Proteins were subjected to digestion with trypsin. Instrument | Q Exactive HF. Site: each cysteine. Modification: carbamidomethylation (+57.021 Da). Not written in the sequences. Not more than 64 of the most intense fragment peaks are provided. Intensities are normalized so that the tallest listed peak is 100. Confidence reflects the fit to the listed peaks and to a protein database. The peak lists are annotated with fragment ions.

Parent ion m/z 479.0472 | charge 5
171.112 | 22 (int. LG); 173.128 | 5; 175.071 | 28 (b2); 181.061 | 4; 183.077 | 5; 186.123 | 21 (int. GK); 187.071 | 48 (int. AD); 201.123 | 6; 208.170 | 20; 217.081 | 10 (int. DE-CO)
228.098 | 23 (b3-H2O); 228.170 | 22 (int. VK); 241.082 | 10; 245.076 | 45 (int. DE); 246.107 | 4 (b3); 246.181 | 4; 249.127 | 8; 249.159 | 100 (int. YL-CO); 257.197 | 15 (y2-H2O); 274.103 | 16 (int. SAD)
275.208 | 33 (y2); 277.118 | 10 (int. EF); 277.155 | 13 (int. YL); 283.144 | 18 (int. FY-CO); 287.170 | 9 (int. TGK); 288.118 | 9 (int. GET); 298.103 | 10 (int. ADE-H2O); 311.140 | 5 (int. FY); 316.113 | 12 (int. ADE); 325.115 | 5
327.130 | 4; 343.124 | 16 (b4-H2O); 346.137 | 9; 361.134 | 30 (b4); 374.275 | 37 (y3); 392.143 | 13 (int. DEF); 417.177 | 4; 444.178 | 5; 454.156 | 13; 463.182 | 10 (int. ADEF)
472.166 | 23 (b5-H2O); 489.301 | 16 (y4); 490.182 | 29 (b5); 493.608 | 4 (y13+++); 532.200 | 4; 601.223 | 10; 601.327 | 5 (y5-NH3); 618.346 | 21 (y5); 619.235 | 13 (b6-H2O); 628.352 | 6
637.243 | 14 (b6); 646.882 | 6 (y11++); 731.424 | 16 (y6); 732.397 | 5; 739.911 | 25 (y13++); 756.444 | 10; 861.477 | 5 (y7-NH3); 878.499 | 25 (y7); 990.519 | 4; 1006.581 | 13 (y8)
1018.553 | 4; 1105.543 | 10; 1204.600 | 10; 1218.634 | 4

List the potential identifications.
{"SSADEFYLGETGKKFLEDVKK": 0.99}